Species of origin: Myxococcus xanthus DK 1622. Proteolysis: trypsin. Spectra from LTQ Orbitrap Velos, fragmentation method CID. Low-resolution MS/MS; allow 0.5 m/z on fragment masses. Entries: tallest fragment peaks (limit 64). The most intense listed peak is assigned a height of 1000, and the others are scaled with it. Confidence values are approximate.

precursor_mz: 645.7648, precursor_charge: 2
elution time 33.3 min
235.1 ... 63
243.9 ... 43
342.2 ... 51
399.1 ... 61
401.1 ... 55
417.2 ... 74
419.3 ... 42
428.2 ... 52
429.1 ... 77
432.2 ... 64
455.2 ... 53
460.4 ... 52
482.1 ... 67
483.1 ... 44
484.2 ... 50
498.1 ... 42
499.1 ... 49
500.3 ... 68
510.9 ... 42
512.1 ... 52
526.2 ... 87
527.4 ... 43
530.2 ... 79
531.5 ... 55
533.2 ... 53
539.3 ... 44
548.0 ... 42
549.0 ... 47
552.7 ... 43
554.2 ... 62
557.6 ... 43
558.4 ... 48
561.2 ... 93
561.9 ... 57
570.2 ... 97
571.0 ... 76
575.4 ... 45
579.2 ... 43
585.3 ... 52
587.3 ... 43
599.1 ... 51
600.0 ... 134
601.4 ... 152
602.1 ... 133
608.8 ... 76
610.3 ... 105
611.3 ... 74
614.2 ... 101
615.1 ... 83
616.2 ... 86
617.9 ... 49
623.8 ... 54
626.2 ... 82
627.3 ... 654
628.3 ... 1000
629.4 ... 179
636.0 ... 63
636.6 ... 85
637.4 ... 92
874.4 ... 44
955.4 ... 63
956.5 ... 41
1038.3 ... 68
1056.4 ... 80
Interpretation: MGEVHEGNTTTD (0.98)
Formula: C50H79N15O23S
Calculated mass: 1289.5194 Da
Precursor error: -3.4 ppm
Taxon: Myxococcus xanthus
Peptide ends: one end was not made by the enzyme
Order not shown by the fragments: M1-V4, E6-T10, T11-D12
Assignments: 526.2 = a5; 636.6 = precursor-18^2+; 1056.4 = b10; 417.2 = b4; 235.1 = y2; 554.2 = b5; 399.1 = b4-18; 533.2 = y5-18; 874.4 = y8